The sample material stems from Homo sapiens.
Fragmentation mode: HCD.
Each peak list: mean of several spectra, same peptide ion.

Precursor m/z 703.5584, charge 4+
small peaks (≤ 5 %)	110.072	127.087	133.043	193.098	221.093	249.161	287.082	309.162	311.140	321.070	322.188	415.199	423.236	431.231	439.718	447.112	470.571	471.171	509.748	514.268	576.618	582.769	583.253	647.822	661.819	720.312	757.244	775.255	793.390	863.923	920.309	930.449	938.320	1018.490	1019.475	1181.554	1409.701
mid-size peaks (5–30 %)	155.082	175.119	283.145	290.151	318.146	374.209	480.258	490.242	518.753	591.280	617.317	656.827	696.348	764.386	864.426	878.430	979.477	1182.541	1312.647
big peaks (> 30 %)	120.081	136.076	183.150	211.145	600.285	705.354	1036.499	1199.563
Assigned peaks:
  175.119 y1+
  322.188 y2+
  423.236 y3+
  480.258 y4+
  617.317 y5+
  309.162 y5++
  764.386 y6+
  878.430 y7+
  439.718 y7++
  979.477 y8+
  490.242 y8++
  1036.499 y9+
  518.753 y9++
  1199.563 y10+
  600.285 y10++
  1312.647 y11+
  656.827 y11++
  1409.701 y12+
  705.354 y12++
  470.571 y12+++
  863.923 y15++
  311.140 b2+
  471.171 b3+
  775.255 b6+
  938.320 b7+
  1018.490 y9-H2O+
  1019.475 y9-NH3+
  509.748 y9-H2O++
  1181.554 y10-H2O+
  1182.541 y10-NH3+
  591.280 y10-H2O++
  647.822 y11-H2O++
  696.348 y12-H2O++
  757.244 b6-H2O+
  920.309 b7-H2O+
  283.145 a2+
  127.087 int(PG-CO)
  155.082 int(PG)
  183.150 int(PI-CO)
  193.098 int(GY-CO)
  211.145 int(PI)
  221.093 int(GY)
  318.146 int(PGY)
  321.070 int(C(+57.02)C(+57.02))
  374.209 int(YPI)
  415.199 int(PGYP)
  431.231 int(GYPI)
  110.072 imm. H
  120.081 imm. F
  133.043 imm. C(cam)
  136.076 imm. Y
  864.426 y15++ M+1
Shortlist:
1. YFC(+57.02)C(+57.02)GSYFPGYPIYGTNFHGTFR: 99%
Modified residues: carbamidomethylation on C3 and carbamidomethylation on C4
Bonds covered: 17 of 22
From protein: Keratin-associated protein 7-1 (KRTAP7-1, Q8IUC3)